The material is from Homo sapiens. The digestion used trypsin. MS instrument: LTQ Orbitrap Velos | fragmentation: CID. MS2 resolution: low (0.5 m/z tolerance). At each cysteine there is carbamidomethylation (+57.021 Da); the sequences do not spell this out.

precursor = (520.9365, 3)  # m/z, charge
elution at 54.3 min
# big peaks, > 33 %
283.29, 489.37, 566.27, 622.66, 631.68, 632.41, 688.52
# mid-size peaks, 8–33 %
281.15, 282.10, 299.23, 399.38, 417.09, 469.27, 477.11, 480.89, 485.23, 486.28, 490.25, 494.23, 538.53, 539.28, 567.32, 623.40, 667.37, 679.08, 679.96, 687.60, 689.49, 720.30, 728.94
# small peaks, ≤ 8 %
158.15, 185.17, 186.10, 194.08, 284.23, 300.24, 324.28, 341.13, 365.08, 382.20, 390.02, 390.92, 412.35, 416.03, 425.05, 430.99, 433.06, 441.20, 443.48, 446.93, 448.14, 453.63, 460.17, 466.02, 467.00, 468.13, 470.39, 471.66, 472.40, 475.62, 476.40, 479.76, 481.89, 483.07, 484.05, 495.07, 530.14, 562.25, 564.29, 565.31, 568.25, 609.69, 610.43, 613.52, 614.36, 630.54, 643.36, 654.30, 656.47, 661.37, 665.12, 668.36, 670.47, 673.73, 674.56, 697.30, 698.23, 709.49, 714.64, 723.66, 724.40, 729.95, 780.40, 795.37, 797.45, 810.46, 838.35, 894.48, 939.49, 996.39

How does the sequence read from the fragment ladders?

A precursor at m/z 520.9365 with charge 3+ means a neutral mass of 1559.788 Da.

y series read C-terminus first; origin at water plus a proton (19.018):
y 185.17: +166.15 = a gap, left open
y 412.35: +227.18 = a mass that would fit A + R, or K/Q + V, or L/I + N
y 469.27: +56.92 = G
y 566.27: +97.00 = P
y 667.37: +101.10 = T
y 838.35: +170.98 = a mass that would fit G + N
y 939.49: +101.14 = T
From: last y ion; to: whole peptide (MH+); difference: 621.30 = a gap, left open

b ladder from the N-terminus, baseline proton = 1.007:
b2 186.10: +185.09 = a mass that would fit A + N, or G + K/Q
b3 299.23: +113.13 = L/I
b4 485.23: +186.00 = W
b 780.40: +295.17 = a gap, left open
b 894.48: +114.08 = N

From b 485.23, y 939.49 and the neutral mass: 137.08 = H
From b 780.40, y 838.35 and the neutral mass: 56.95 = G

Reading, N- to C-terminus: {185.09}LWHTGNTPG{227.18}{166.15} (unresolved stretches are given as masses). Any L could be I.

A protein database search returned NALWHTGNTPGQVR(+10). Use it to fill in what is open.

185.09 Da is NA, whose residues add up to 185.080.
227.18 Da is QV, whose residues add up to 227.127.
166.15 Da is R(+10), whose residues add up to 166.109.
Its calculated mass is 1559.783 Da, and the precursor gives 1559.788.

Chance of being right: 0.99
Annotation: y1 at 185.17; b2 at 186.10; b3-H2O at 281.15; b3 at 299.23; y3 at 412.35; y4 at 469.27; b4 at 485.23; b9-H2O++ at 489.37; y5 at 566.27; y5 iso1 at 567.32; y11++ at 631.68; y6 at 667.37; y6 iso1 at 668.36; y12++ at 688.52; b7 at 780.40; y8 at 838.35; b8 at 894.48; y9 at 939.49